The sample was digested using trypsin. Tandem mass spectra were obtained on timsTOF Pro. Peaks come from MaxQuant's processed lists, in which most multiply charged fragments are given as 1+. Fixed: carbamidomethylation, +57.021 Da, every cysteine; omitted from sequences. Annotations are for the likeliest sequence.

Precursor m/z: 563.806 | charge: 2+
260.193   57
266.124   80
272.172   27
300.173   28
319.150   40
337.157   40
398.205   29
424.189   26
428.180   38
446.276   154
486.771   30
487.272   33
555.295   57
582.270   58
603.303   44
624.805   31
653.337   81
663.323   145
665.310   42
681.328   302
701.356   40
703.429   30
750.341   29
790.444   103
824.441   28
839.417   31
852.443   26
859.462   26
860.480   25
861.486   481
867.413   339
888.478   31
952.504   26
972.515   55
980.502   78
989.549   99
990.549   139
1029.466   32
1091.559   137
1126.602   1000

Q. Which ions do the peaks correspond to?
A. [(260.193, "y2"), (266.124, "b2"), (319.150, "b3-H2O"), (337.157, "b3"), (424.189, "b4"), (446.276, "y3"), (555.295, "precursor-NH3++"), (582.270, "b6"), (653.337, "a7"), (663.323, "b7-H2O"), (681.328, "b7"), (790.444, "y7"), (839.417, "a8"), (861.486, "y8"), (867.413, "b8"), (952.504, "a9"), (972.515, "y9-NH3"), (980.502, "b9"), (989.549, "y9"), (1126.602, "precursor")]

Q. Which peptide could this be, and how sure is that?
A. HQASGTVWLK (confidence 0.99)

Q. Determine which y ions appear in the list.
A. y2, y3, y7, y8 and y9.